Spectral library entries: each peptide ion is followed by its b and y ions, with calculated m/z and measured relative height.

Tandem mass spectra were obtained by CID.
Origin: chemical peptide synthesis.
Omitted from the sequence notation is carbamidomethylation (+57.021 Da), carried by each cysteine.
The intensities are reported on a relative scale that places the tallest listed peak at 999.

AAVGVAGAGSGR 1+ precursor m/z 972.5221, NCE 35
    peak 299.171 293 (b4)
    peak 319.172 107 (y3)
    peak 376.194 386 (y4)
    peak 398.240 386 (b5)
    peak 447.231 440 (y5)
    peak 469.277 626 (b6)
    peak 504.252 826 (y6)
    peak 526.298 413 (b7)
    peak 575.290 693 (y7)
    peak 597.336 599 (b8)
    peak 654.357 253 (b9)
    peak 674.358 506 (y8)
    peak 731.379 999 (y9)
    peak 741.389 280 (b10)
    peak 798.410 200 (b11)
    peak 830.448 786 (y10)
    peak 901.485 373 (y11)

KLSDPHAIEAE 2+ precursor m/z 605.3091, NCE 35
    peak 219.098 50 (y2)
    peak 242.186 20 (b2)
    peak 329.218 20 (b3)
    peak 339.682 20 (b6(2+))
    peak 348.140 70 (y3)
    peak 375.201 50 (b7(2+))
    peak 431.743 80 (b8(2+))
    peak 444.245 819 (b4)
    peak 461.224 60 (y4)
    peak 496.264 589 (b9(2+))
    peak 532.261 999 (y5)
    peak 541.298 50 (b5)
    peak 669.320 20 (y6)
    peak 678.357 120 (b6)
    peak 749.394 190 (b7)
    peak 766.373 869 (y7)
    peak 862.478 390 (b8)
    peak 881.400 30 (y8)
    peak 968.432 100 (y9)
    peak 991.521 130 (b9)
    peak 1062.558 60 (b10)
    peak 1081.516 110 (y10)

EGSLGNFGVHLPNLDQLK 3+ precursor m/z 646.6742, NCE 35
    peak 414.235 50 (y7(2+))
    peak 539.306 150 (y9(2+))
    peak 556.280 80 (b11(2+))
    peak 588.840 50 (y10(2+))
    peak 617.351 529 (y11(2+))
    peak 690.885 250 (y12(2+))
    peak 747.907 280 (y13(2+))
    peak 776.418 999 (y14(2+))
    peak 827.462 80 (y7)
    peak 832.960 70 (y15(2+))
    peak 876.476 50 (y16(2+))

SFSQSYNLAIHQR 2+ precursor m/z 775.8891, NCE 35
    peak 235.108 20 (b2)
    peak 303.178 140 (y2)
    peak 322.140 40 (b3)
    peak 369.224 50 (y6(2+))
    peak 426.246 30 (y7(2+))
    peak 440.236 999 (y3)
    peak 450.198 110 (b4)
    peak 537.230 110 (b5)
    peak 551.294 100 (y9(2+))
    peak 553.320 559 (y4)
    peak 615.323 110 (y10(2+))
    peak 624.358 909 (y5)
    peak 658.839 839 (y11(2+))
    peak 688.833 30 (b12(2+))
    peak 700.294 60 (b6)
    peak 732.373 120 (y12(2+))
    peak 737.442 370 (y6)
    peak 814.337 50 (b7)
    peak 851.485 549 (y7)
    peak 927.421 210 (b8)
    peak 998.458 120 (b9)
    peak 1014.548 420 (y8)
    peak 1101.580 500 (y9)
    peak 1111.542 210 (b10)
    peak 1229.639 90 (y10)
    peak 1248.601 280 (b11)
    peak 1316.671 90 (y11)
    peak 1376.659 110 (b12)

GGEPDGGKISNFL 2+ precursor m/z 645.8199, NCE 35
    peak 244.093 10 (b3)
    peak 279.170 40 (y2)
    peak 449.717 20 (b10(2+))
    peak 456.173 20 (b5)
    peak 480.245 20 (y4)
    peak 506.738 10 (b11(2+))
    peak 513.194 10 (b6)
    peak 524.277 999 (y10(2+))
    peak 570.215 20 (b7)
    peak 580.273 180 (b12(2+))
    peak 588.798 10 (y11(2+))
    peak 593.329 20 (y5)
    peak 698.310 30 (b8)
    peak 721.424 10 (y6)
    peak 778.446 20 (y7)
    peak 811.394 50 (b9)
    peak 835.467 40 (y8)
    peak 898.427 40 (b10)
    peak 950.494 20 (y9)
    peak 1012.469 70 (b11)
    peak 1047.547 110 (y10)

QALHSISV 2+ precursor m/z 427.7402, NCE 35
    peak 200.103 30 (b2)
    peak 205.118 999 (y2)
    peak 313.187 20 (b3)
    peak 318.202 20 (y3)
    peak 325.685 50 (b6(2+))
    peak 369.201 470 (b7(2+))
    peak 405.234 80 (y4)
    peak 450.246 40 (b4)
    peak 537.278 20 (b5)
    peak 542.293 40 (y5)
    peak 650.362 559 (b6)
    peak 655.377 90 (y6)
    peak 726.414 20 (y7)
    peak 737.394 240 (b7)

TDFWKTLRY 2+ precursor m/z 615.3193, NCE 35
    peak 217.082 50 (b2)
    peak 338.182 50 (y2)
    peak 340.708 20 (y5(2+))
    peak 364.150 170 (b3)
    peak 433.748 100 (y6(2+))
    peak 451.266 110 (y3)
    peak 507.282 999 (y7(2+))
    peak 524.782 380 (b8(2+))
    peak 550.230 120 (b4)
    peak 552.314 619 (y4)
    peak 564.795 120 (y8(2+))
    peak 678.325 20 (b5)
    peak 680.409 639 (y5)
    peak 779.372 30 (b6)
    peak 866.488 310 (y6)
    peak 892.456 40 (b7)
    peak 1013.557 70 (y7)

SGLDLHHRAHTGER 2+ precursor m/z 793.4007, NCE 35
    peak 373.172 10 (b4)
    peak 462.231 30 (y4)
    peak 482.247 20 (y8(2+))
    peak 550.776 40 (y9(2+))
    peak 599.290 60 (y5)
    peak 607.318 999 (y10(2+))
    peak 623.315 60 (b6)
    peak 641.824 30 (b12(2+))
    peak 664.832 20 (y11(2+))
    peak 670.327 110 (y6)
    peak 706.345 40 (b13(2+))
    peak 749.885 30 (y13(2+))
    peak 760.374 40 (b7)
    peak 916.475 40 (b8)
    peak 963.487 20 (y8)
    peak 987.512 20 (b9)
    peak 1124.571 40 (b10)
    peak 1411.682 120 (b13)

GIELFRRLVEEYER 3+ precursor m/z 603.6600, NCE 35
    peak 171.113 11 (b2)
    peak 175.119 89 (y1)
    peak 300.155 55 (b3)
    peak 304.162 33 (y2)
    peak 358.708 22 (b6(2+))
    peak 413.239 33 (b4)
    peak 436.759 233 (b7(2+))
    peak 467.225 300 (y3)
    peak 469.235 11 (y7(2+))
    peak 493.301 78 (b8(2+))
    peak 542.835 100 (b9(2+))
    peak 547.285 322 (y8(2+))
    peak 560.308 44 (b5)
    peak 596.267 178 (y4)
    peak 607.356 111 (b10(2+))
    peak 625.336 22 (y9(2+))
    peak 671.878 810 (b11(2+))
    peak 698.870 22 (y10(2+))
    peak 716.409 78 (b6)
    peak 725.310 522 (y5)
    peak 753.409 411 (b12(2+))
    peak 755.412 55 (y11(2+))
    peak 817.930 999 (b13(2+))
    peak 819.934 100 (y12(2+))
    peak 824.378 178 (y6)
    peak 872.510 22 (b7)
    peak 937.463 166 (y7)
    peak 985.594 22 (b8)

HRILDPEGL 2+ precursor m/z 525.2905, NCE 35
    peak 189.123 30 (y2)
    peak 294.167 70 (b2)
    peak 318.166 40 (y3)
    peak 366.711 50 (b6(2+))
    peak 407.251 40 (b3)
    peak 415.219 709 (y4)
    peak 431.233 589 (b7(2+))
    peak 459.743 400 (b8(2+))
    peak 520.335 100 (b4)
    peak 635.362 999 (b5)
    peak 732.415 20 (b6)
    peak 756.414 30 (y7)
    peak 861.458 80 (b7)
    peak 912.515 20 (y8)
    peak 918.479 20 (b8)

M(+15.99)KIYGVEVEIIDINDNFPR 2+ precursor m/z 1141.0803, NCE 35
    peak 389.222 120 (b3)
    peak 419.240 40 (y3)
    peak 533.283 400 (y4)
    peak 552.285 140 (b4)
    peak 589.810 40 (b10(2+))
    peak 609.307 40 (b5)
    peak 648.310 80 (y5)
    peak 708.375 260 (b6)
    peak 762.353 480 (y6)
    peak 817.429 20 (b14(2+))
    peak 837.417 200 (b7)
    peak 865.441 20 (y15(2+))
    peak 875.437 899 (y7)
    peak 936.486 320 (b8)
    peak 946.973 40 (y16(2+))
    peak 990.464 999 (y8)
    peak 1003.515 40 (y17(2+))
    peak 1005.498 40 (b17(2+))
    peak 1054.024 40 (b18(2+))
    peak 1065.529 320 (b9)
    peak 1067.563 100 (y18(2+))
    peak 1103.548 879 (y9)
    peak 1178.613 340 (b10)
    peak 1216.632 519 (y10)
    peak 1291.697 480 (b11)
    peak 1345.675 779 (y11)
    peak 1406.724 539 (b12)
    peak 1444.743 500 (y12)
    peak 1519.808 200 (b13)
    peak 1573.786 739 (y13)
    peak 1633.851 60 (b14)
    peak 1672.854 100 (y14)
    peak 1729.875 400 (y15)
    peak 1748.878 360 (b15)
    peak 1862.920 20 (b16)
    peak 1892.939 579 (y16)